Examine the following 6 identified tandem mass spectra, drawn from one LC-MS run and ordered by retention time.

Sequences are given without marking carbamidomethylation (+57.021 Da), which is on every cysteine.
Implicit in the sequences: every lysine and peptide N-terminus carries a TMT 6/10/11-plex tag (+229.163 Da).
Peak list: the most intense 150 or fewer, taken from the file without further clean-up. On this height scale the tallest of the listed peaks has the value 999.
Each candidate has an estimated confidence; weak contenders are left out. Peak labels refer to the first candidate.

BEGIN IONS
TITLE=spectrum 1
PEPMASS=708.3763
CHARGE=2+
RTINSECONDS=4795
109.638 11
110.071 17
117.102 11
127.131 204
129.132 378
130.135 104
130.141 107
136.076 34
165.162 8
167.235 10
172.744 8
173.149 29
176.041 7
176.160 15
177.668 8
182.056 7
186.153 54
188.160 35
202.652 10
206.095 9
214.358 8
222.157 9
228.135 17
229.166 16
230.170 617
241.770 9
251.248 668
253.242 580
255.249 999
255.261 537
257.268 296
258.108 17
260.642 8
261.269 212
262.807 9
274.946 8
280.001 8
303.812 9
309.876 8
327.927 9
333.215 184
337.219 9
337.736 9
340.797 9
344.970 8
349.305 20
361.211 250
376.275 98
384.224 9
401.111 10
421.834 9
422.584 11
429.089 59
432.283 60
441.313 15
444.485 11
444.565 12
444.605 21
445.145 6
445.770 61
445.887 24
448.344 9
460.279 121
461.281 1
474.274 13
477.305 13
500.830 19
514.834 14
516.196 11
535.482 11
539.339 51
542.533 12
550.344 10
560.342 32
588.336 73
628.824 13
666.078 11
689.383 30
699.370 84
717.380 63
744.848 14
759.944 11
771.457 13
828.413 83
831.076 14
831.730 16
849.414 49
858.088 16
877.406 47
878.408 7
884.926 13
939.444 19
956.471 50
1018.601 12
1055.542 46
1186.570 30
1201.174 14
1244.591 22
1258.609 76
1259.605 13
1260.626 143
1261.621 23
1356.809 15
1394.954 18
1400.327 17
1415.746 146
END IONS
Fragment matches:
376.28,y1
539.34,y2
699.37,y3
828.41,y4
956.47,y5
1055.54,y6
361.21,b1
460.28,b2
588.34,b3
717.38,b4
877.41,b5
939.44,y5-17
333.22,a1
432.28,a2
560.34,a3
689.38,a4
849.41,a5
1415.75,p
136.08,Imm-Y
230.17,cleaved tag
127.13,tag reporter
129.13,tag reporter
130.14,tag reporter
130.14,tag reporter
461.28,b2 isotope
878.41,b5 isotope
Ranked matches:
#1 MVQECYK, 99%

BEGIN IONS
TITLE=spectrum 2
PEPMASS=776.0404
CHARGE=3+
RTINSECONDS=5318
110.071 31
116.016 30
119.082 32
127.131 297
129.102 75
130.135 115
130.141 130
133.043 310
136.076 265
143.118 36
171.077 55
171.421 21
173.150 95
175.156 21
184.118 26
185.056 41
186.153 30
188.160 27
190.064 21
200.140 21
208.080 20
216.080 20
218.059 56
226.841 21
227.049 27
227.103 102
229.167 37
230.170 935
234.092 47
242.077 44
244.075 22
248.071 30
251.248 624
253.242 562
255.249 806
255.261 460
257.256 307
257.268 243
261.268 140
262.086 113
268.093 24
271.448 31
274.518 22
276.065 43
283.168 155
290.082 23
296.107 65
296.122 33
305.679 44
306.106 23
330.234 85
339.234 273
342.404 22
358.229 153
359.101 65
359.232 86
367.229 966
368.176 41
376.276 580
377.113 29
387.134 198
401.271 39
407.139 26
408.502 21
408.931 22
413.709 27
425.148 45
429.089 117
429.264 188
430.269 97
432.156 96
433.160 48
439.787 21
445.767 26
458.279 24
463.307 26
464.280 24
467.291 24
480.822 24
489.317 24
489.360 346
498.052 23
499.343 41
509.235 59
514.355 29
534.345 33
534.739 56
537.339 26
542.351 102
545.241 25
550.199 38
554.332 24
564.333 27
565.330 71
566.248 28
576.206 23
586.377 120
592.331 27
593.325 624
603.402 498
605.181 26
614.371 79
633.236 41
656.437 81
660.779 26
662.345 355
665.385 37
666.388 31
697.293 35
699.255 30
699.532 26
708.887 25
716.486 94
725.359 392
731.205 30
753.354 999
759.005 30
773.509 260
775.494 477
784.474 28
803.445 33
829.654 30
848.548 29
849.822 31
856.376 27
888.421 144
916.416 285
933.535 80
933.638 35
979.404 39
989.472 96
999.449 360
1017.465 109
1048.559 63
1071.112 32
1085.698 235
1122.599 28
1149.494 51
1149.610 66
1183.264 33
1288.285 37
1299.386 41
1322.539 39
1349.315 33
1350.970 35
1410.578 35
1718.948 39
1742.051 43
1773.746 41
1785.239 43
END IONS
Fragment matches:
376.28,y1
489.36,y2
603.40,y3
716.49,y4
773.51,y5
933.54,y6
1048.56,y7
1149.61,y8
367.23,b1
184.12,b1^2+
464.28,b2
593.33,b3
753.35,b4
916.42,b5
1017.47,b6
509.24,b6^2+
697.29,b9^2+
586.38,y3-17
368.18,b4-18^2+
999.45,b6-18
339.23,a1
565.33,a3
725.36,a4
888.42,a5
989.47,a6
190.06,CG-28 internal
218.06,CG internal
227.10,PE internal
234.09,TC-28 internal
244.08,TC-18 internal
248.07,DC-28 internal
262.09,TC internal
276.07,DC internal
290.08,EC internal
359.10,CTD-18 internal
377.11,CTD internal
387.13,PEC internal
407.14,CYT-18 internal
425.15,CYT internal
550.20,PECY internal
110.07,Imm-H
133.04,Imm-C(cam)
136.08,Imm-Y
230.17,cleaved tag
127.13,tag reporter
130.14,tag reporter
130.14,tag reporter
Ranked matches:
#1 HPECYTCTDCGLNLK, 99%

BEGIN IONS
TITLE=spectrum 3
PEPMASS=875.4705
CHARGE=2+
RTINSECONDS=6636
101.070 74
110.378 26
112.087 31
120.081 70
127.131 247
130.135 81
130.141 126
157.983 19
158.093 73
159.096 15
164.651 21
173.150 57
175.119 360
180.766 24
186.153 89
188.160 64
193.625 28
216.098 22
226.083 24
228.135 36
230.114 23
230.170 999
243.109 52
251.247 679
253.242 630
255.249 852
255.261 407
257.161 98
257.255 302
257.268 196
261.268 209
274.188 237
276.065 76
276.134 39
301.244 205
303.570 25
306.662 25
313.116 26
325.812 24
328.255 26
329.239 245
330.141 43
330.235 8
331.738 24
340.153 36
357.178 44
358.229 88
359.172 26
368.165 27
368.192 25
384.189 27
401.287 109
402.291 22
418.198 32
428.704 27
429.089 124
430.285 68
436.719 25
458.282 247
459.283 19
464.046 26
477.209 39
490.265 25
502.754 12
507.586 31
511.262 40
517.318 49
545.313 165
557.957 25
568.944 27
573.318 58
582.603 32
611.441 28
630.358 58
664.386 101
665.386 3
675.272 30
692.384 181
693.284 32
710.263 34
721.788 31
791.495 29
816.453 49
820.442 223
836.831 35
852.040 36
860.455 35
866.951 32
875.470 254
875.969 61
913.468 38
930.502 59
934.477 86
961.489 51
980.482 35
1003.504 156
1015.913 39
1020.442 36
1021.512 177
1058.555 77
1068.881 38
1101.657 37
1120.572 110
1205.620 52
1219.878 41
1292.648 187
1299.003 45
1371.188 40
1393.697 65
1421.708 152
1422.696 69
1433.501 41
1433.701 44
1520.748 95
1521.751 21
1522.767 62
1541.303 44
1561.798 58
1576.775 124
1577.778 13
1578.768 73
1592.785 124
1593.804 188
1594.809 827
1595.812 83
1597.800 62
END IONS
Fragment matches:
175.12,y1
274.19,y2
630.36,y5
816.45,y7
930.50,y8
1058.56,y9
1205.62,y10
1292.65,y11
1421.71,y12
329.24,b1
458.28,b2
545.31,b3
692.38,b4
820.44,b5
934.48,b6
1021.51,b7
1120.57,b8
158.09,y1-17
257.16,y2-17
913.47,y8-17
1003.50,b7-18
301.24,a1
430.29,a2
517.32,a3
664.39,a4
866.95,p-17^2+
875.47,p^2+
330.14,QNS internal
357.18,VQE internal
477.21,SFQN internal
101.07,Imm-Q
112.09,Imm-R-17
120.08,Imm-F
230.17,cleaved tag
127.13,tag reporter
130.14,tag reporter
130.14,tag reporter
159.10,y1-17 isotope
459.28,b2 isotope
665.39,a4 isotope
875.97,p^2+ isotope
Ranked matches:
#1 VESFQNSVVQEVR, 99%
Protein match: Alpha-mannosidase (A0A3Q2E2J6)

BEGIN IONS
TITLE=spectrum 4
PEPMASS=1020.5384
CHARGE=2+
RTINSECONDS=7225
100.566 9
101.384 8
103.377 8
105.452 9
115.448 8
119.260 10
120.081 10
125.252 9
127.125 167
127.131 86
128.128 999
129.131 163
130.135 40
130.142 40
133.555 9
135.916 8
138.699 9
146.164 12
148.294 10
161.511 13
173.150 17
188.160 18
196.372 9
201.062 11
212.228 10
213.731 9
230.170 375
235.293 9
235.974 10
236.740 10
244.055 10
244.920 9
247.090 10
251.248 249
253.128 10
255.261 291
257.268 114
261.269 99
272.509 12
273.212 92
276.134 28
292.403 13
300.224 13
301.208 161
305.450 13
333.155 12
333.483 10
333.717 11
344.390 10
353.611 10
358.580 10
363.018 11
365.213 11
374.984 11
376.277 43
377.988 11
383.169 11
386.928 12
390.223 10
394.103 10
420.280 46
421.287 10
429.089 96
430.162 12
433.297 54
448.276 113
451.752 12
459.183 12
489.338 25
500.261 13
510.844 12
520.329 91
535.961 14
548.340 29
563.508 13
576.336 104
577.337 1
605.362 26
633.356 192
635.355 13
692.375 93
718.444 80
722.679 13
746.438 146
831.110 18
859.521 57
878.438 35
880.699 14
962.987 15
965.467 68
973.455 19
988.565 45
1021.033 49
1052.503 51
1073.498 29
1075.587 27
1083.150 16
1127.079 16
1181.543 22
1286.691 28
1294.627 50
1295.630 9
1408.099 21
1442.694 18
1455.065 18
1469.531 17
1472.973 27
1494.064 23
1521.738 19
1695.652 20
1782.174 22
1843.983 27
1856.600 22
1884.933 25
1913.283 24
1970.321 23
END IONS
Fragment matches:
376.28,y1
433.30,y2
520.33,y3
635.36,y4
692.38,y5
878.44,y7
965.47,y8
1052.50,y9
1181.54,y10
1294.63,y11
301.21,b1
448.28,b2
576.34,b3
633.36,b4
746.44,b5
859.52,b6
988.57,b7
1075.59,b8
273.21,a1
420.28,a2
548.34,a3
605.36,a4
718.44,a5
333.16,FQG internal
120.08,Imm-F
230.17,cleaved tag
127.13,tag reporter
127.13,tag reporter
128.13,tag reporter
129.13,tag reporter
130.14,tag reporter
130.14,tag reporter
421.29,a2 isotope
577.34,b3 isotope
1295.63,y11 isotope
Ranked matches:
#1 AFQGILESSGEGDSGK, 99%

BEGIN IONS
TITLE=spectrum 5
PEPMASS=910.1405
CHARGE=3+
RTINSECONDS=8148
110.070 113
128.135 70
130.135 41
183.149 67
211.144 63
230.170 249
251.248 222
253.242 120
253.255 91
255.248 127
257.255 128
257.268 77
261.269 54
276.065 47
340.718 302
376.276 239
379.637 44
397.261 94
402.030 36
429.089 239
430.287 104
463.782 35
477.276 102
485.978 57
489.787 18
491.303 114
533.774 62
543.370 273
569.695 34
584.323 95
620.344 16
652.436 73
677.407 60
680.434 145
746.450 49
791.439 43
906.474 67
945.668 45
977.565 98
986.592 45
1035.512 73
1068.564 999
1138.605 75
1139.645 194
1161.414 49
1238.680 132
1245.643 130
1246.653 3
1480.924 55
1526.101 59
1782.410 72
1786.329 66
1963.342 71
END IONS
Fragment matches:
376.28,y1
491.30,y2
677.41,y4
791.44,y5
906.47,y6
1035.51,y7
1245.64,y9
430.29,b2
543.37,b3
680.43,b4
340.72,b4^2+
397.26,b5^2+
477.28,b6^2+
1068.56,b7
584.32,b8^2+
1238.68,b9
652.44,a4
183.15,PL-28 internal
211.14,PL internal
276.07,CD internal
110.07,Imm-H
230.17,cleaved tag
128.14,tag reporter
130.14,tag reporter
1246.65,y9 isotope
Ranked matches:
#1 VTLHLCDVANMPLEDNSVDK, 99%
Protein match: Zgc:194242 (A0A3Q2FXE4)

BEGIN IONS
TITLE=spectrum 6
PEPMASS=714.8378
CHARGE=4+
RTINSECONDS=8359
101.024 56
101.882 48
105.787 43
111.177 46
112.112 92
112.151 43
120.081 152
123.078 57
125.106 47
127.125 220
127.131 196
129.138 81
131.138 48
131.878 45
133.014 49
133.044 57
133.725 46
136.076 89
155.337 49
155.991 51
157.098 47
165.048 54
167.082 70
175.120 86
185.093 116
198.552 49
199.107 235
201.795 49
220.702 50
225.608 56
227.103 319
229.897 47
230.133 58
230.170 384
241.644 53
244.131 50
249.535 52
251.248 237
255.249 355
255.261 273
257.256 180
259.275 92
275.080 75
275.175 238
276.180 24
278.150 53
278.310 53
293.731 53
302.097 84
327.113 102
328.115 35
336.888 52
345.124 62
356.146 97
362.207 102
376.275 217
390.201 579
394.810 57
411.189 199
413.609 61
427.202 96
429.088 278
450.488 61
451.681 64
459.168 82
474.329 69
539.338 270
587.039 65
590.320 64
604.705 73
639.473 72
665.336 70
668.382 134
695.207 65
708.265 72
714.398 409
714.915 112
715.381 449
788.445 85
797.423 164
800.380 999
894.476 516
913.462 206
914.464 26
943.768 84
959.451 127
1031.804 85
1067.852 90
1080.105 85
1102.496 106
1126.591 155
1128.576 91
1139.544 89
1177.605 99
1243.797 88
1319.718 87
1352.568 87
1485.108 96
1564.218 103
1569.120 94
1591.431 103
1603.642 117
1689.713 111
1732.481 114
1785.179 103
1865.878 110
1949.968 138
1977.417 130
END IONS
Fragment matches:
376.28,y1
539.34,y2
668.38,y3
797.42,y4
894.48,y5
1128.58,y7
390.20,b1
800.38,b5
913.46,b6
362.21,a1
327.11,PSC-18 internal
345.12,PSC internal
356.15,PEE internal
411.19,PPTD internal
459.17,PSCN internal
120.08,Imm-F
133.04,Imm-C(cam)
136.08,Imm-Y
230.17,cleaved tag
127.13,tag reporter
127.13,tag reporter
129.14,tag reporter
131.14,tag reporter
328.12,PSC-18 internal isotope
914.46,b6 isotope
Ranked matches:
#1 CPPTDIPEMPSCNFSPEEYK, 99%
Protein match: Alanine--glyoxylate aminotransferase 2, mitochondrial (A0A3Q2D6X2)

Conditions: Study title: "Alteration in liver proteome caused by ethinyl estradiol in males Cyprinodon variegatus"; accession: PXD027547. The specimen is from Cyprinodon variegatus. Recorded for this sample: run type: fraction series; material: liver; sex: male; TMT mix: 5 ethinyl estradiol 100 ng/L pools and 5 solvent control (DMSO) pools; time: 7 days exposure. The digest was prepared with trypsin. The mass spectrometer was LTQ Orbitrap Elite.